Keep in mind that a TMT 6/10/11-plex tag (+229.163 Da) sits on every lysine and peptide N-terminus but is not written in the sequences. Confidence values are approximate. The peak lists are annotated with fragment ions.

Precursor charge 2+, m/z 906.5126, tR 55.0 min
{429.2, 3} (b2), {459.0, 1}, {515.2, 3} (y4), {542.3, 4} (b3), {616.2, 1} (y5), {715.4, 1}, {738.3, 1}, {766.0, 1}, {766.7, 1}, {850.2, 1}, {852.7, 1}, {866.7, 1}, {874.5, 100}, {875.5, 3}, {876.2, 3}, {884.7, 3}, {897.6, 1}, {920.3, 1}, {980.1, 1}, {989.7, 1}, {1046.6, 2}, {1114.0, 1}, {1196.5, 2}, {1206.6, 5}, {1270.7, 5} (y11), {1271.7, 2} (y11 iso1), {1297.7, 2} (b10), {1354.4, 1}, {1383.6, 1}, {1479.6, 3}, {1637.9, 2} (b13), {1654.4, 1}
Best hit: AQLPVM[Oxidation]VIVTPQDR - very likely, 90%
Formula: C77[13C]4H139N20[15N]O23S
Mass error: -3.9 ppm
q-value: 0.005
Protein: Nucleolar protein 6 (NOL6, Q9H6R4)
Protein's organism: Homo sapiens

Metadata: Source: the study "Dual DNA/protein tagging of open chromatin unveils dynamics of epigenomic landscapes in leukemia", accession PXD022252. Source species: Homo sapiens. Conditions of this sample: material: nuclear lysate; extract: streptavidin enrichment of biotin-tagged chromatin proteins. Proteins were cut into peptides with trypsin. Instrument and fragmentation method: LTQ Orbitrap, CID. Fragment masses are of low resolution, good to about 0.5 m/z.